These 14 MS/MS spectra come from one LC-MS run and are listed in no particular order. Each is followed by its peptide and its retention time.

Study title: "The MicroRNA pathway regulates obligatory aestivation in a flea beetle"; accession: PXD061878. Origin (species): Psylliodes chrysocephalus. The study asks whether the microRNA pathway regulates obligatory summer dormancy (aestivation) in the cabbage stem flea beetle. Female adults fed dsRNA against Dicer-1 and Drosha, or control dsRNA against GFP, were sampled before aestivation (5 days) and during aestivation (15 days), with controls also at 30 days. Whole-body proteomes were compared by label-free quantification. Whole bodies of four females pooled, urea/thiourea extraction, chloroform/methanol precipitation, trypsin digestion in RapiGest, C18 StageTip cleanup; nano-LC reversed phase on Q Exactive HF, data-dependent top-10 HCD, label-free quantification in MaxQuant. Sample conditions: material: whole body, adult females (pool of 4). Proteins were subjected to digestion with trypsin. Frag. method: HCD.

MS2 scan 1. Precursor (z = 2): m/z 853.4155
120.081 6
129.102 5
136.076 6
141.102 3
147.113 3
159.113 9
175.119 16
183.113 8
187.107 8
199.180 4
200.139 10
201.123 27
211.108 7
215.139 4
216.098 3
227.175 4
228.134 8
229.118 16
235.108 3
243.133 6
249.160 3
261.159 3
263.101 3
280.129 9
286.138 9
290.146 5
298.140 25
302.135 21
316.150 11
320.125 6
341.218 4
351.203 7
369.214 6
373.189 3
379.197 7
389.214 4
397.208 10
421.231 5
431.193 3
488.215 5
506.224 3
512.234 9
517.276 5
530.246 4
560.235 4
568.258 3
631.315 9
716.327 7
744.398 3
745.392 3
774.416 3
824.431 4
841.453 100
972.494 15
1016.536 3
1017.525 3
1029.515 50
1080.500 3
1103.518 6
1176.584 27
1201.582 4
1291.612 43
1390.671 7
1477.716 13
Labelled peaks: 175.119 y1; 290.146 y2; 389.214 y3; 517.276 y4; 631.315 y5; 744.398 y6; 841.453 y7; 421.231 y7(2+); 972.494 y8; 1029.515 y9; 1176.584 y10; 1291.612 y11; 1390.671 y12; 1477.716 y13; 229.118 b2; 316.150 b3; 530.246 b5; 824.431 y7-NH3; 211.108 b2-H2O; 298.140 b3-H2O; 397.208 b4-H2O; 512.234 b5-H2O; 716.327 b7-H2O; 201.123 a2; 159.113 int VS-CO; 187.107 int VS; 200.139 int LN-CO; 228.134 int LN; 235.108 int DF-CO; 263.101 int DF; 302.135 int SVD; 320.125 int DFG; 120.081 Imm-F
Putative peptide: EVSVDFGMPLNQVDR, 99%
Elution time: 61.3 minutes

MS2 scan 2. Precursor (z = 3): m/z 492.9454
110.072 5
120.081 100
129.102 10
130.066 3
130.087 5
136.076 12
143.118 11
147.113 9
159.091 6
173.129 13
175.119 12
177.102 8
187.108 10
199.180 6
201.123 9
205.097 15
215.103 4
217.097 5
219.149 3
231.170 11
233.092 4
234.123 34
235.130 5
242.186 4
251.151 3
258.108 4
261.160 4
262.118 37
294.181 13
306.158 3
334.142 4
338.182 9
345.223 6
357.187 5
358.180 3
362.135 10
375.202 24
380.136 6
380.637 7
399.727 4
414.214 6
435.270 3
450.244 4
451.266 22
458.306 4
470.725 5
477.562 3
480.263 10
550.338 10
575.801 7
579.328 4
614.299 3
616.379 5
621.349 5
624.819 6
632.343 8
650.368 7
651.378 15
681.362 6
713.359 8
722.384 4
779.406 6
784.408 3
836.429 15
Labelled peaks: 175.119 y1; 338.182 y2; 451.266 y3; 550.338 y4; 651.378 y5; 414.214 b3; 713.359 b6; 357.187 b6(2+); 110.072 Imm-H; 136.076 Imm-Y
Putative peptide: IYHLEGITVLYR, 98%
Elution time: 48.7 minutes

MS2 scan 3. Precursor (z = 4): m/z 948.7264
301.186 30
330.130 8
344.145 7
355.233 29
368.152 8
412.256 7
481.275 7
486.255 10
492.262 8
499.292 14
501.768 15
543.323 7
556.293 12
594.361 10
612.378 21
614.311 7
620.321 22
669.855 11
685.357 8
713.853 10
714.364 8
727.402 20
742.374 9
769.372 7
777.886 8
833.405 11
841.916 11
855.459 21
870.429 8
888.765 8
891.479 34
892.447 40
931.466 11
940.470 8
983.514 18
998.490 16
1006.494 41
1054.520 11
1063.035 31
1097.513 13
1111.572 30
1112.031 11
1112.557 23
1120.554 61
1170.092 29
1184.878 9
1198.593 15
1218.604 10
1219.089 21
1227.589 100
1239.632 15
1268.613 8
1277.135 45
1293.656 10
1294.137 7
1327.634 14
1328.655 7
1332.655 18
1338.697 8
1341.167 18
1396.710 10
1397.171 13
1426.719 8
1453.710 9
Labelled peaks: 301.186 y3; 543.323 y5; 891.479 y8; 556.293 y10(2+); 1198.593 y11; 1327.634 y12; 1426.719 y13; 713.853 y13(2+); 777.886 y14(2+); 841.916 y15(2+); 892.447 y16(2+); 1006.494 y18(2+); 1063.035 y19(2+); 1120.554 y20(2+); 1170.092 y21(2+); 1227.589 y22(2+); 1277.135 y23(2+); 1341.167 y24(2+); 355.233 b3; 412.256 b4; 499.292 b5; 612.378 b6; 727.402 b7; 855.459 b8; 983.514 b9; 1111.572 b10; 1239.632 b11; 1338.697 b12; 1453.710 b13; 769.372 y14-NH3(2+); 833.405 y15-NH3(2+); 940.470 y17-NH3(2+); 1054.520 y19-NH3(2+); 1112.031 y20-NH3(2+); 1218.604 y22-H2O(2+); 1219.089 y22-NH3(2+); 1268.613 y23-NH3(2+); 1332.655 y24-NH3(2+); 481.275 b5-H2O; 594.361 b6-H2O; 330.130 int DVD; 344.145 int DLD
Putative peptide: LQLGSLDQQQQVDVDLDLTQQVESGYPNHNKPGK, 99%
Elution time: 56.8 minutes

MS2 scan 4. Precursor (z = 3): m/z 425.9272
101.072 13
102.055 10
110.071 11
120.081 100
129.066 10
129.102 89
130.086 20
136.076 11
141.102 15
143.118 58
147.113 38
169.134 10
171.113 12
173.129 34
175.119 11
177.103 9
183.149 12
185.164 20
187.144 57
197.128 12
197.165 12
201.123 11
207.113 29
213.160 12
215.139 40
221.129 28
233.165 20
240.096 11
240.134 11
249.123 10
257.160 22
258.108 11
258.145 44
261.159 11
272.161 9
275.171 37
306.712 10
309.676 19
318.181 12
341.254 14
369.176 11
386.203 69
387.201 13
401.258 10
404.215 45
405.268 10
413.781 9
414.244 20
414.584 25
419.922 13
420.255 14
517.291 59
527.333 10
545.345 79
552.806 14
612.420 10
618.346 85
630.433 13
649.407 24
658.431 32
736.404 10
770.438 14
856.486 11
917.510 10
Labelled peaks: 147.113 y1; 275.171 y2; 404.215 y3; 618.346 y5; 309.676 y5(2+); 341.254 b3; 545.345 b5; 658.431 b6; 129.102 y1-H2O; 130.086 y1-NH3; 257.160 y2-H2O; 258.145 y2-NH3; 386.203 y3-H2O; 770.438 y7-H2O; 917.510 y8-H2O; 527.333 b5-H2O; 630.433 a6; 419.922 precursor-H2O(3+); 420.255 precursor-NH3(3+); 143.118 int GL-CO; 171.113 int GL; 185.164 int VL-CO; 187.144 int LT-CO; 197.128 int LT-H2O; 213.160 int VL; 215.139 int LT; 233.165 int LF-CO; 240.096 int EQ-H2O; 258.108 int EQ; 261.159 int LF; 272.161 int GLT; 318.181 int LFG; 101.072 Imm-Q; 102.055 Imm-E; 120.081 Imm-F
Putative peptide: KVLFGLTLEQK, 99%
Elution time: 39.1 minutes

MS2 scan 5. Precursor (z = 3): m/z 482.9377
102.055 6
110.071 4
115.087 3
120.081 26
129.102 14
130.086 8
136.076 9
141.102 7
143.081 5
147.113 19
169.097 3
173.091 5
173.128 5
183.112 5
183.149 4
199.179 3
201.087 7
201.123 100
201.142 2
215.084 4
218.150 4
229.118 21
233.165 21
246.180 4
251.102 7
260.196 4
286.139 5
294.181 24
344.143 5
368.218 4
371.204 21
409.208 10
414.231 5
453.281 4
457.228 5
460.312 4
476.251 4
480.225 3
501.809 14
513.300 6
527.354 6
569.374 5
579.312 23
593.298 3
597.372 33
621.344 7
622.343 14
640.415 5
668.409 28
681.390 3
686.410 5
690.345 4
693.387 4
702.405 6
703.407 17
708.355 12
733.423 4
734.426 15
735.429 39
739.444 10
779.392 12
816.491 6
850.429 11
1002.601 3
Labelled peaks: 147.113 y1; 294.181 y2; 409.208 y3; 579.312 y5; 708.355 y6; 779.392 y7; 850.429 y8; 371.204 b3; 597.372 b5; 668.409 b6; 739.444 b7; 129.102 y1-H2O; 130.086 y1-NH3; 690.345 y6-H2O; 120.081 b2-NH3(2+); 569.374 a5; 640.415 a6; 286.139 int GID; 102.055 Imm-E
Putative peptide: RVDLLAAEGIDFK, 99%
Elution time: 50.6 minutes

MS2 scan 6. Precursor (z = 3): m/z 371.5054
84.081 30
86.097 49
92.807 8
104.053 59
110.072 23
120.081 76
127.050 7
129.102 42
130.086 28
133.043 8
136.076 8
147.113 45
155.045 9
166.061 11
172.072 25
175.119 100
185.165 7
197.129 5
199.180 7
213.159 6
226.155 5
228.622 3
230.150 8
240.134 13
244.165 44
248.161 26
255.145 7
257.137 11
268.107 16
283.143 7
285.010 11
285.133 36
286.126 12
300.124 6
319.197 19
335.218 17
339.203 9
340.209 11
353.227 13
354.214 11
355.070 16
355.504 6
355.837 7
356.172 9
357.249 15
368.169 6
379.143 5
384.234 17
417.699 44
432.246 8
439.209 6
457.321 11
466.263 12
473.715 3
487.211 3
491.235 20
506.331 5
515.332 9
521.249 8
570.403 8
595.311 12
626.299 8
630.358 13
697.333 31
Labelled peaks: 147.113 y1; 248.161 y2; 319.197 y3; 466.263 y4; 626.299 y5; 697.333 y6; 417.699 y7(2+); 491.235 y8(2+); 487.211 b4; 129.102 y1-H2O; 130.086 y1-NH3; 230.150 y2-H2O; 356.172 int FHA; 379.143 int AC(cam)F; 84.081 Imm-K-NH3; 104.053 Imm-M; 110.072 Imm-H; 120.081 Imm-F; 133.043 Imm-C(cam)
Putative peptide: MFHAC(cam)FATK, 99%
Elution time: 22.5 minutes

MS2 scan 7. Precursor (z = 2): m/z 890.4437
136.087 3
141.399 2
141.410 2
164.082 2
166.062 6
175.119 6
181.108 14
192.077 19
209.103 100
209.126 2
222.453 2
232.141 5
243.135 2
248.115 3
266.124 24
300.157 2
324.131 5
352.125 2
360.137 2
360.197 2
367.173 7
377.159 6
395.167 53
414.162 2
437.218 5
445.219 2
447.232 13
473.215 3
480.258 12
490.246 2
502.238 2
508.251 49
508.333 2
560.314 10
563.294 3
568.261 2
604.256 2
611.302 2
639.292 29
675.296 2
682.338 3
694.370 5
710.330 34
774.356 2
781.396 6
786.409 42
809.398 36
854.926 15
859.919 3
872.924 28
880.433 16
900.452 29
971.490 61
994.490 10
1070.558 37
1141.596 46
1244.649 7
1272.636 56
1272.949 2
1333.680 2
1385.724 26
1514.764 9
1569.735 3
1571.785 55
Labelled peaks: 175.119 y1; 232.141 y2; 360.197 y3; 447.232 y4; 560.314 y5; 786.409 y7; 900.452 y8; 971.490 y9; 1070.558 y10; 1141.596 y11; 1272.636 y12; 1385.724 y13; 1514.764 y14; 1571.785 y15; 854.926 y16(2+); 209.103 b2; 266.124 b3; 395.167 b4; 508.251 b5; 639.292 b6; 710.330 b7; 809.398 b8; 880.433 b9; 248.115 b3-H2O; 377.159 b4-H2O; 181.108 a2; 367.173 a4; 480.258 a5; 682.338 a7; 243.135 int EI; 300.157 int GEI; 324.131 int HGE; 437.218 int HGEI
Putative peptide: AHGEIMAVANPELSQGR, 99%
Elution time: 29.5 minutes

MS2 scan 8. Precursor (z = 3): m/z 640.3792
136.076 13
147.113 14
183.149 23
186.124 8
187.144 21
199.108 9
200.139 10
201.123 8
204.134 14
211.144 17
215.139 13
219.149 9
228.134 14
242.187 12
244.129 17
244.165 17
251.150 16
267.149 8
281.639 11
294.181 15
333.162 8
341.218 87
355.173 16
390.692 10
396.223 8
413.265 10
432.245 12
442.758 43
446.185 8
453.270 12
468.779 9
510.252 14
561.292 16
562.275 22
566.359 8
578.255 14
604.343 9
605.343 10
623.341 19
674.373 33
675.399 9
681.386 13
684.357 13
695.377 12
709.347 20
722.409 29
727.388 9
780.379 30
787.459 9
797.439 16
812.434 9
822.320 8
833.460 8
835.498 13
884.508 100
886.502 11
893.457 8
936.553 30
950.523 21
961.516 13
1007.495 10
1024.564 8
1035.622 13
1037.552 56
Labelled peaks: 147.113 y1; 204.134 y2; 432.245 y4; 561.292 y5; 674.373 y6; 787.459 y7; 884.508 y8; 442.758 y8(2+); 242.187 b2; 936.553 b9; 468.779 b9(2+); 1035.622 b10; 186.124 y2-H2O; 681.386 y13-NH3(2+); 396.223 int PLGQ; 453.270 int PILE; 566.359 int PILEI
Putative peptide: IKPTTPLGQVPILEIDGK, 99%
Likely also present: HVNPNFAINLIDEVPPK (3+, m/z 639.68): 244.165 y2; 341.218 y3; 562.275 b5; 684.357 y6; 780.379 b7; 797.439 y7; 893.457 b8; 1024.564 y9
Elution time: 56.6 minutes

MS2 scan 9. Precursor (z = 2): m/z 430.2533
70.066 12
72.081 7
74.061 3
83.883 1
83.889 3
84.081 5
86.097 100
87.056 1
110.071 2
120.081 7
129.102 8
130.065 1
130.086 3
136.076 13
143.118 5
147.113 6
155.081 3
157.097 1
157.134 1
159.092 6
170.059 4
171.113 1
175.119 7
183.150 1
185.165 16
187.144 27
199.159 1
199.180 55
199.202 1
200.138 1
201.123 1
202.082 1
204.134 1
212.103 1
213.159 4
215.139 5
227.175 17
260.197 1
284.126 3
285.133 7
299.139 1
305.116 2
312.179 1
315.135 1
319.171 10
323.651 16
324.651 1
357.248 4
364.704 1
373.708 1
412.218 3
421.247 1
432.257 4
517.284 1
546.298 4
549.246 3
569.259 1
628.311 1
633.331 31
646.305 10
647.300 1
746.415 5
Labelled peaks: 175.119 y1; 319.171 y3; 432.257 y4; 546.298 y5; 633.331 y6; 746.415 y7; 373.708 y7(2+); 227.175 b2; 364.704 y7-H2O(2+); 199.180 a2; 421.247 precursor-H2O(2+); 143.118 int IG-CO; 171.113 int IG; 201.123 int LS; 202.082 int SN; 86.097 Imm-L/I; 87.056 Imm-N
Putative peptide: ILSNIGSR, 99%
Elution time: 20.2 minutes

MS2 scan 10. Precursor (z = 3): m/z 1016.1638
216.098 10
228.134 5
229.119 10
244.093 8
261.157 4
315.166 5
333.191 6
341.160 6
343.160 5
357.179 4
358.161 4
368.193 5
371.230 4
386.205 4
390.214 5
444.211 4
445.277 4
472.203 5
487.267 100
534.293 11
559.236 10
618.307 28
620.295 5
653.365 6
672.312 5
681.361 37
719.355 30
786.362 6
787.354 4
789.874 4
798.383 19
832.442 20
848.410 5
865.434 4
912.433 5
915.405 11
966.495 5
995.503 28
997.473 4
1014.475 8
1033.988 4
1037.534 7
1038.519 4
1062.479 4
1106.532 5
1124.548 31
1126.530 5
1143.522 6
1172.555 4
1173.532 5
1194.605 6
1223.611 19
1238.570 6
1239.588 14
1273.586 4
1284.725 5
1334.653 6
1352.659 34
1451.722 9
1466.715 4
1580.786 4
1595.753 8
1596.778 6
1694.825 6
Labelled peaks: 333.191 y2; 390.214 y3; 487.267 y4; 618.307 y5; 719.355 y6; 832.442 y7; 995.503 y8; 1223.611 y10; 1451.722 y12; 371.230 b3; 534.293 b4; 681.361 b5; 966.495 b8; 1037.534 b9; 1239.588 b11; 620.295 b11(2+); 1352.659 b12; 1466.715 b13; 1595.753 b14; 798.383 b14(2+); 1694.825 b15; 912.433 b16(2+); 1126.530 y20-NH3(2+); 848.410 b7-NH3; 1334.653 b12-H2O; 789.874 b14-NH3(2+); 653.365 a5; 216.098 int NE-CO; 228.134 int LN; 229.119 int DL; 244.093 int NE; 341.160 int PGW; 343.160 int DLN; 357.179 int LNE; 358.161 int EVE; 444.211 int PSTAS; 472.203 int DLNE; 559.236 int PSTASD
Putative peptide: KIEYFPSTASDLNEVEVEYLTMPGWK, 99%
Elution time: 76.6 minutes

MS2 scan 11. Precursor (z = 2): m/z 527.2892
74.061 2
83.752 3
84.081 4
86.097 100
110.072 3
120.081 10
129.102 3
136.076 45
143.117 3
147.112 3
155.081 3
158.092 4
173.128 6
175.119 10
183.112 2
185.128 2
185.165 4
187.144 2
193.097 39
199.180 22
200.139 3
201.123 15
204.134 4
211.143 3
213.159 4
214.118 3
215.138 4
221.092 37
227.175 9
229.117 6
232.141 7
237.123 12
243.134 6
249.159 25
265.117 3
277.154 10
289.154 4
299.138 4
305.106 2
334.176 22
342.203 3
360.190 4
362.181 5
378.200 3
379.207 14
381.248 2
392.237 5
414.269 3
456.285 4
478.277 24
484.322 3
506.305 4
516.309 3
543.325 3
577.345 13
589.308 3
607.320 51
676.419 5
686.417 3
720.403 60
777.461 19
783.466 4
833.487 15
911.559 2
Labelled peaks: 175.119 y1; 232.141 y2; 379.207 y3; 478.277 y4; 607.320 y5; 720.403 y6; 833.487 y7; 221.092 b2; 334.176 b3; 158.092 y1-NH3; 362.181 y3-NH3; 589.308 y5-H2O; 193.097 a2; 199.180 int IL-CO; 201.123 int EV-CO; 215.138 int LE-CO; 227.175 int IL; 229.117 int EV; 243.134 int LE; 249.159 int YI-CO; 277.154 int YI; 342.203 int LEV; 86.097 Imm-L/I; 120.081 Imm-F; 136.076 Imm-Y
Putative peptide: GYILEVFGR, 99%
Elution time: 57.5 minutes

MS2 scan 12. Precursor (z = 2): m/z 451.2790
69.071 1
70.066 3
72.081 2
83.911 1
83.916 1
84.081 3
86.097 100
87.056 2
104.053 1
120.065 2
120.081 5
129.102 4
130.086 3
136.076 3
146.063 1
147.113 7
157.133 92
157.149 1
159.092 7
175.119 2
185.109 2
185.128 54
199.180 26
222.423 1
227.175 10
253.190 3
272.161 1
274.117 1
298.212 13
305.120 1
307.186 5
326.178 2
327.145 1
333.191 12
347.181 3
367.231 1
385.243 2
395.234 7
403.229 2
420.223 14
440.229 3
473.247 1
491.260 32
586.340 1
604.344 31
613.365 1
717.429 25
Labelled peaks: 147.113 y1; 333.191 y2; 420.223 y3; 491.260 y4; 604.344 y5; 717.429 y6; 185.128 b2; 298.212 b3; 129.102 y1-H2O; 130.086 y1-NH3; 473.247 y4-H2O; 157.133 a2; 199.180 int LI-CO; 227.175 int LI; 272.161 int IAS; 274.117 int SW; 385.243 int IIAS; 84.081 Imm-K-NH3; 86.097 Imm-L/I; 159.092 Imm-W
Putative peptide: ALIIASWK, 99%
Elution time: 43.8 minutes

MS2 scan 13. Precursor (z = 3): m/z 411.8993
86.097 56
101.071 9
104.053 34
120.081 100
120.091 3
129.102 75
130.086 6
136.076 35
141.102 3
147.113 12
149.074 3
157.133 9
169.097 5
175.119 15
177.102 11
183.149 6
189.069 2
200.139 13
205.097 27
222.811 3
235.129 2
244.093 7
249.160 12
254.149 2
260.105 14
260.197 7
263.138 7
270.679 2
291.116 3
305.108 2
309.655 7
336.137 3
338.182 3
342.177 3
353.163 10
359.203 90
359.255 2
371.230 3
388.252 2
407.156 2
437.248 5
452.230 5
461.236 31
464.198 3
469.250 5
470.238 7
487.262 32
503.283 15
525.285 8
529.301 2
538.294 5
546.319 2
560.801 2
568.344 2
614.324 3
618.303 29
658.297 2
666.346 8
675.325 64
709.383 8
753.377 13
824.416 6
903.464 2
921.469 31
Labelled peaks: 147.113 y1; 260.197 y2; 388.252 y3; 503.283 y4; 666.346 y5; 753.377 y6; 824.416 y7; 921.469 y8; 461.236 y8(2+); 525.285 y9(2+); 560.801 y10(2+); 568.344 b6; 129.102 y1-H2O; 130.086 y1-NH3; 371.230 y3-NH3; 903.464 y8-H2O; 452.230 y8-H2O(2+); 157.133 a2; 407.156 int YDQ; 86.097 Imm-L/I; 101.071 Imm-Q; 136.076 Imm-Y
Putative peptide: LAKPASYDQIK, 99%
Likely also present: FGMQPSR (2+, m/z 411.70): 175.119 y1; 205.097 b2; 336.137 b3; 359.203 y3; 464.198 b4; 487.262 y4; 618.303 y5; 675.325 y6
Elution time: 18.4 minutes

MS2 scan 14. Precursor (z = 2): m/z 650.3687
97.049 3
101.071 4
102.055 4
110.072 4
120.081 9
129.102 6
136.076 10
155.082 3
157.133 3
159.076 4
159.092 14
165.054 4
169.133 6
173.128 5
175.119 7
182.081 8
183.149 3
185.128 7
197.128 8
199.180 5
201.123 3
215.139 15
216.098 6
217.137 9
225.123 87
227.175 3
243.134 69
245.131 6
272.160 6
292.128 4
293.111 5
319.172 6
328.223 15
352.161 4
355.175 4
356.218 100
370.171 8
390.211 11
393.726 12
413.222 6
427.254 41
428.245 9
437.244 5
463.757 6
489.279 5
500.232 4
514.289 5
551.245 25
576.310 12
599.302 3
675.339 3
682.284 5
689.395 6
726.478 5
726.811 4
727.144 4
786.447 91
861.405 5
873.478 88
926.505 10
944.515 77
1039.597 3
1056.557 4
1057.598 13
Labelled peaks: 175.119 y1; 319.172 y3; 390.211 y4; 489.279 y5; 576.310 y6; 689.395 y7; 786.447 y8; 393.726 y8(2+); 873.478 y9; 437.244 y9(2+); 944.515 y10; 1057.598 y11; 243.134 b2; 356.218 b3; 427.254 b4; 514.289 b5; 926.505 y10-H2O; 463.757 y10-H2O(2+); 1039.597 y11-H2O; 225.123 b2-H2O; 102.055 a1; 215.139 a2; 328.223 a3; 157.133 int LA-CO; 159.076 int AS; 173.128 int LS-CO; 185.128 int LA; 199.180 int IL-CO; 201.123 int LS; 216.098 int AGS; 227.175 int IL; 272.160 int LAS
Putative peptide: (ac)-SILASPLSVAGSR, 99%
Elution time: 75.7 minutes